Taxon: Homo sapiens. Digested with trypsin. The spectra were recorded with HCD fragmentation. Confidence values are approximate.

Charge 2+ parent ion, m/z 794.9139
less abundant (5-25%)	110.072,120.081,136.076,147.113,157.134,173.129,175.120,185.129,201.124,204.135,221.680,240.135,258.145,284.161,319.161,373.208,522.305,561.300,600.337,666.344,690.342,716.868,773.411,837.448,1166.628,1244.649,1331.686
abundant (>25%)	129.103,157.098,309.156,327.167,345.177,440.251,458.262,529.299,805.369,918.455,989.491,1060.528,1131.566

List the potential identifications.
[+43.0058]-LTSLAAALDENKDGK
Confidence in the match: very high, 99%

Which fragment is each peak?
129.10: a1
147.11: y1
157.10: b1
157.13: int. LA-CO
173.13: int. SL-CO
185.13: int. LA
201.12: int. SL
204.14: y2
240.14: b2-H2O
258.15: b2
319.16: y3
327.17: b3-H2O
345.18: b3
373.21: int. TSLA
440.25: b4-H2O
458.26: b4
529.30: b5
561.30: y5
600.34: b6
666.34: y13++
690.34: y6
716.87: y14++
805.37: y7
918.46: y8
989.49: y9
1060.53: y10
1131.57: y11
1244.65: y12
1331.69: y13

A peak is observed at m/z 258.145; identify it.
It is b2 at m/z 258.145: the first 2 residues (LT), charge 1+.

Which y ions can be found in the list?
y1, y2, y3, y5, y6, y7, y8, y9, y10, y11, y12, y13 and y14.